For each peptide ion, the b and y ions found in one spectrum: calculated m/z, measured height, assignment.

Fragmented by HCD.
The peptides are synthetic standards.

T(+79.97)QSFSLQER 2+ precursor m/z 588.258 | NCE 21
175.119(11) y1+ / 304.162(12) y2+ / 310.080(31) b2+ / 397.112(9) b3+ / 432.220(24) y3+
433.722(5) y7++ / 497.751(7) y8++ / 545.304(18) y4+ / 632.336(56) y5+ / 779.405(62) y6+
866.437(100) y7+ / 994.495(6) y8+

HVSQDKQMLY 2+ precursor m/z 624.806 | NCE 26
182.081(11) y1+ / 237.135(63) b2+ / 295.165(14) y2+ / 324.167(4) b3+ / 412.206(8) b7++
426.206(3) y3+ / 452.225(4) b4+ / 477.727(35) b8++ / 534.269(100) b9++ / 554.264(2) y4+
567.252(16) b5+ / 682.359(4) y5+ / 695.347(13) b6+ / 797.386(3) y6+ / 823.406(8) b7+
925.445(2) y7+ / 954.446(13) b8+ / 1012.477(41) y8+ / 1067.530(5) b9+ / 1111.545(8) y9+

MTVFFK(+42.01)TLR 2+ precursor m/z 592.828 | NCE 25
175.119(6) y1+ / 233.095(33) b2+ / 288.203(4) y2+ / 332.164(14) b3+ / 353.716(4) y5++
389.251(12) y3+ / 427.250(12) y6++ / 476.784(24) y7++ / 479.232(7) b4+ / 527.308(5) y8++
559.356(22) y4+ / 626.301(1) b5+ / 706.425(56) y5+ / 796.406(2) b6+ / 853.493(100) y6+
952.561(57) y7+ / 1053.609(20) y8+

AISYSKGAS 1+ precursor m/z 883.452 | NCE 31
185.128(31) b2+ / 272.160(67) b3+ / 362.203(100) y4+ / 449.235(72) y5+ / 522.256(28) b5+
612.299(23) y6+ / 650.351(15) b6+ / 699.331(41) y7+ / 707.372(47) b7+ / 778.409(55) b8+

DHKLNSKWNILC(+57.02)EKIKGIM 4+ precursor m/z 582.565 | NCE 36
150.058(100) y1+ / 253.093(74) b2+ / 263.142(8) y2+ / 320.164(2) y3+ / 345.223(3) y6++
381.188(9) b3+ / 412.225(13) b7++ / 412.888(2) b10+++ / 448.259(18) y4+ / 489.759(5) y8++
494.272(12) b4+ / 502.272(3) y12+++ / 505.264(9) b8++ / 544.970(2) y13+++ / 562.286(12) b9++
602.843(8) y10++ / 608.315(6) b5+ / 618.828(16) b10++ / 627.333(2) b15+++ / 649.690(6) y16+++
659.865(7) y11++ / 675.370(6) b11++ / 689.039(5) b17+++ / 692.388(11) y17+++ / 695.347(5) b6+
726.733(2) b18+++ / 752.904(11) y12++ / 755.385(3) b12++ / 818.480(6) y7+ / 819.906(2) b13++
823.442(4) b7+ / 978.511(9) y8+ / 1091.595(5) y9+

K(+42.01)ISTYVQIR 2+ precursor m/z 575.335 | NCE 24
175.119(3) y1+ / 284.197(31) b2+ / 288.203(2) y2+ / 371.229(7) b3+ / 416.262(5) y3+
472.277(1) b4+ / 515.330(7) y4+ / 635.340(1) b5+ / 678.393(8) y5+ / 734.408(1) b6+
779.441(10) y6+ / 866.473(100) y7+ / 979.557(6) y8+